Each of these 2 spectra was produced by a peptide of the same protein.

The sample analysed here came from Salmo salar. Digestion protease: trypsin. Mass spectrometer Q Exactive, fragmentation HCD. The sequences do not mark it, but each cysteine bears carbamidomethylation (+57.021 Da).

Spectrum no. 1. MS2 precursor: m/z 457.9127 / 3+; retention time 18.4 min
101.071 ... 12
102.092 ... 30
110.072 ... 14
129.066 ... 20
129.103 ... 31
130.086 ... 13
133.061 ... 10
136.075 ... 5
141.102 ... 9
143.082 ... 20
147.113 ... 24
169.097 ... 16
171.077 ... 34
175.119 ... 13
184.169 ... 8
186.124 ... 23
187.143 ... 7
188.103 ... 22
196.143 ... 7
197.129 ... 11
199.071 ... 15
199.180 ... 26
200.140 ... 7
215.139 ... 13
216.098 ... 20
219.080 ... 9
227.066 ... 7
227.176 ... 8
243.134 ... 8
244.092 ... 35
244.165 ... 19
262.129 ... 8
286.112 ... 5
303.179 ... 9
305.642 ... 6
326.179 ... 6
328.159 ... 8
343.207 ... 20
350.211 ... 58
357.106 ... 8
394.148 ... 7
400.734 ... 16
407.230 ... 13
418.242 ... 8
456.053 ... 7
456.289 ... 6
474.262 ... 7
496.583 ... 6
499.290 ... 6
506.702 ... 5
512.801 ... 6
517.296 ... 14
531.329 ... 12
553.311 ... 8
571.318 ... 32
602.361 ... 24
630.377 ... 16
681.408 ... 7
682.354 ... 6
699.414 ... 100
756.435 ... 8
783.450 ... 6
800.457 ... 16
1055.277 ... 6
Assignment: NTDQLTPAIRDK
ID confidence: 0.99
Fragment matches:
101.071	immonium Q
129.103	y1-H2O
130.086	y1-NH3
147.113	y1
188.103	a2
199.071	b2-NH3
216.098	b2
350.211	y6++
400.734	y7++
418.242	y3
531.329	y4
553.311	int(PAIRD)
602.361	y5
681.408	y6-H2O
699.414	y6
800.457	y7

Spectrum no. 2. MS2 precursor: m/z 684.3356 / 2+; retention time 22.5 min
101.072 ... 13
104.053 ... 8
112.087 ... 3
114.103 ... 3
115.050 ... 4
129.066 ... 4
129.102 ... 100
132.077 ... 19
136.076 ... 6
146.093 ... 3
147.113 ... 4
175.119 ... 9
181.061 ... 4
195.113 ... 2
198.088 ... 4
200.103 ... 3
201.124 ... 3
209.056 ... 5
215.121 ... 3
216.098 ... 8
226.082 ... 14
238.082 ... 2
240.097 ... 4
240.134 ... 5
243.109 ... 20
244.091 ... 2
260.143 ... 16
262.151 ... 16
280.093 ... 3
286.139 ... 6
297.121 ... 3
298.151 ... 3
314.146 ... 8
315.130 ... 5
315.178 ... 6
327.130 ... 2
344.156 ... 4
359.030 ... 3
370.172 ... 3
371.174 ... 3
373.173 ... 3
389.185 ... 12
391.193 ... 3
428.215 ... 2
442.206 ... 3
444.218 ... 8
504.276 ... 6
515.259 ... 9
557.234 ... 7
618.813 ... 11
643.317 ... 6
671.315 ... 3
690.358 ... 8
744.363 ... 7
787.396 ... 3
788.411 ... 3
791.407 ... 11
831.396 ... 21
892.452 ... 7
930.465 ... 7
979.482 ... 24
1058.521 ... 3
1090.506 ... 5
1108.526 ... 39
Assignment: MKESTTWLESR
ID confidence: 0.99
Fragment matches:
104.053	immonium M
112.087	immonium R-NH3
175.119	y1
260.143	b2
262.151	y2
371.174	b3-H2O
389.185	b3
391.193	y3
504.276	y4
618.813	y10++
690.358	y5
791.407	y6
892.452	y7
979.482	y8
1090.506	y9-H2O
1108.526	y9

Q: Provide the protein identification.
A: Alpha-2-macroglobulin isoform X1 (LOC106612536, A0ABM3FAW8).

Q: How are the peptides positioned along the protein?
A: NTDQLTPAIRDK (1010-1021), MKESTTWLESR (1077-1087).

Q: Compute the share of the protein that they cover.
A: That is 23 of 1464 residues, so 2%.